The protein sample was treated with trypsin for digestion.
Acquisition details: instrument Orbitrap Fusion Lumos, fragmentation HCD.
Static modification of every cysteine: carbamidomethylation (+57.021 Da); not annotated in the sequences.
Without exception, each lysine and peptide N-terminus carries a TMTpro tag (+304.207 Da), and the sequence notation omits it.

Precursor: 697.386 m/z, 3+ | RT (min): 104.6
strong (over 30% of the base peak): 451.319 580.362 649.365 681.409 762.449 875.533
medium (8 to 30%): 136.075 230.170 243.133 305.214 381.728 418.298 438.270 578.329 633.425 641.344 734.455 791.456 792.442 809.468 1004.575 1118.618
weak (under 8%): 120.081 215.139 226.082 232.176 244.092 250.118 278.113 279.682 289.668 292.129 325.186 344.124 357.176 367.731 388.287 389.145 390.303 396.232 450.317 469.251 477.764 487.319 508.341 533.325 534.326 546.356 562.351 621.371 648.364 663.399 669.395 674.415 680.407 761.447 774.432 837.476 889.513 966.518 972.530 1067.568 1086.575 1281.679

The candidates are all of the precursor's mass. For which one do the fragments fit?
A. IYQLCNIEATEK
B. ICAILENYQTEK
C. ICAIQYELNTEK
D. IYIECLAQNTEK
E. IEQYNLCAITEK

Answer: B

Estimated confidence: 99%
Matched peaks:
| m/z | ion |
|---|---|
| 762.45 | b4 |
| 649.37 | b3 |
| 451.32 | y1 |
| 681.41 | y3 |
| 875.53 | b5 |
| 580.36 | y2 |
| 1004.58 | b6 |
| 1118.62 | b7 |
| 136.08 | imm. Y |
| 809.47 | y4 |
| 418.30 | b1 |
| 578.33 | b2 |
| 792.44 | y4-NH3 |
| 305.21 | intact tag |
| 243.13 | int LE |
| 734.46 | a4 |
| 791.46 | y4-H2O |
| 250.12 | int NY-CO |
| 357.18 | int LEN |
| 972.53 | y5 |
| 396.23 | y4-H2O(2+) |
| 562.35 | y2-H2O |
| 244.09 | int EN |
| 1281.68 | b8 |
| 292.13 | int YQ |
| 621.37 | a3 |
| 663.40 | y3-H2O |
| 278.11 | int NY |
| 226.08 | int EN-H2O |
| 390.30 | a1 |
| 1086.58 | y6 |
| 215.14 | int LE-CO |
| 477.76 | y5-H2O(2+) |